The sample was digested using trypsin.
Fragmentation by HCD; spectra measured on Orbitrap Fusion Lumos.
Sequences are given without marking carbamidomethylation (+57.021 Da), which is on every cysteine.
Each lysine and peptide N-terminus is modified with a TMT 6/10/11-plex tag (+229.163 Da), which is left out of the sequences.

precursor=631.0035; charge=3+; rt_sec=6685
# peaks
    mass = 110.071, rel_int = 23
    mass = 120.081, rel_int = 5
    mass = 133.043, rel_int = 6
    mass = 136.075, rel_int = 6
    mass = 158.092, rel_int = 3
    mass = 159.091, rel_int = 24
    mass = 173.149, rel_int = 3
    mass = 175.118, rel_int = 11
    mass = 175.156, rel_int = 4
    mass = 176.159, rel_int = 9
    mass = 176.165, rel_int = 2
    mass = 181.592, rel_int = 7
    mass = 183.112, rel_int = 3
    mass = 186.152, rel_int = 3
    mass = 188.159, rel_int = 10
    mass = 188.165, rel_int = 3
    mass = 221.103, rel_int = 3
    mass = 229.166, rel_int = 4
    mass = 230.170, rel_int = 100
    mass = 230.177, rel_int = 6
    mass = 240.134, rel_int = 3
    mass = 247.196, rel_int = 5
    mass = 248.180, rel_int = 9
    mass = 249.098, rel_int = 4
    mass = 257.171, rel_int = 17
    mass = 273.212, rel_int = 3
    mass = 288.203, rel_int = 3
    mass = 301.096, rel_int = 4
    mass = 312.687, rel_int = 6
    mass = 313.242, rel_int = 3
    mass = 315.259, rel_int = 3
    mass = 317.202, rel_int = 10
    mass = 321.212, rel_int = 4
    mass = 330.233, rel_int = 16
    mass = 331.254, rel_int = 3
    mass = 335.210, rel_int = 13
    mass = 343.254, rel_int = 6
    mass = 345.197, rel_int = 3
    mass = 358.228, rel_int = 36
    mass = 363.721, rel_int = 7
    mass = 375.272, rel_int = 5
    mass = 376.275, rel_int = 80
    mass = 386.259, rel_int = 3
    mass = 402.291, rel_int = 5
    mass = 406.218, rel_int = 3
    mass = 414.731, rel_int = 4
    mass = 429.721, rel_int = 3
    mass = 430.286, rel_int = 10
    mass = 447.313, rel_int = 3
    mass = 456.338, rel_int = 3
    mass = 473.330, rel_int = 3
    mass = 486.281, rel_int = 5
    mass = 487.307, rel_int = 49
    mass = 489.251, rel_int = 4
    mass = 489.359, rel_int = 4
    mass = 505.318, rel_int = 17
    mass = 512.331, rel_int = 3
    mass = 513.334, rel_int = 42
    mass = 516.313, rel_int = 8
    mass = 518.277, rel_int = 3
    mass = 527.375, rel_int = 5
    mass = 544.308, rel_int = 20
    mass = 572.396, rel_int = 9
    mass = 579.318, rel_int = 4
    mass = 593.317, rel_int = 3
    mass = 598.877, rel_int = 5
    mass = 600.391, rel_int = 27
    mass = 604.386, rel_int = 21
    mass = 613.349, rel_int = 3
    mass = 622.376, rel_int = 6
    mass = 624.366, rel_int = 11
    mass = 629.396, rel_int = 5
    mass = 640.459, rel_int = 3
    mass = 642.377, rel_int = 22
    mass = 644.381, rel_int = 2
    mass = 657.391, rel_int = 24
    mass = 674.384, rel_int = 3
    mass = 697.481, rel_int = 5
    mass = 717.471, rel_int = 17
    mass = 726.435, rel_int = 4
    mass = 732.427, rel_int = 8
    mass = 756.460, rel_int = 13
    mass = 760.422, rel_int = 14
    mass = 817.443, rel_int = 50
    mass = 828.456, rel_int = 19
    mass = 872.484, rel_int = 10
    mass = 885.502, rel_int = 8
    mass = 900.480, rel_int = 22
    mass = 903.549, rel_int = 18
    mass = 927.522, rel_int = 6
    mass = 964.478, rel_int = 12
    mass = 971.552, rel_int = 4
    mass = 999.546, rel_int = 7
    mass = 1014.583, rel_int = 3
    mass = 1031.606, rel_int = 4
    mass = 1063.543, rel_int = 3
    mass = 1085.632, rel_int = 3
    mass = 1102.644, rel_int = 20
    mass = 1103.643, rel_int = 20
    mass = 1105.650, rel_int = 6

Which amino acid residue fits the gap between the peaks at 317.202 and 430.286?
Measured gap 113.084 versus residue mass 113.084: a match to leucine or isoleucine (L/I).

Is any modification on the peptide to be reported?
Yes, oxidation on M7.

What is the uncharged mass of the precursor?
The neutral mass is 1889.989 Da, from (m/z − 1.00728) × 3.

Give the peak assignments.
y1 at 376.275, y2 at 513.334, y2++ at 257.171, y3 at 642.377, y4 at 828.456, y4++ at 414.731, y5 at 927.522, b1 at 317.202, b2 at 430.286, b3 at 487.307, b4 at 600.391, b5 at 760.422, b6 at 817.443, b7 at 964.478, b8 at 1063.543, y3-H2O at 624.366, y3-H2O++ at 312.687, y4-NH3++ at 406.218, b7-CH4SO at 900.480, b8-CH4SO at 999.546, a2 at 402.291, a4 at 572.396, a5 at 732.427, imm(H) at 110.071, imm(C(cam)) at 133.043, imm(W) at 159.091, intact tag at 230.170

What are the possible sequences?
SLGLCGM[+15.9949]VWEHK - 0.99

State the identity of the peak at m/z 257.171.
The signal at m/z 257.171 is annotated y2++: the last 2 residues (HK), charge 2+.

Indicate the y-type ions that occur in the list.
y1, y2, y3, y4 and y5.

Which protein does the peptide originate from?
Complement factor B (CFB, Q03710), residues 474 to 485; it is shared, with other genes numbering 8.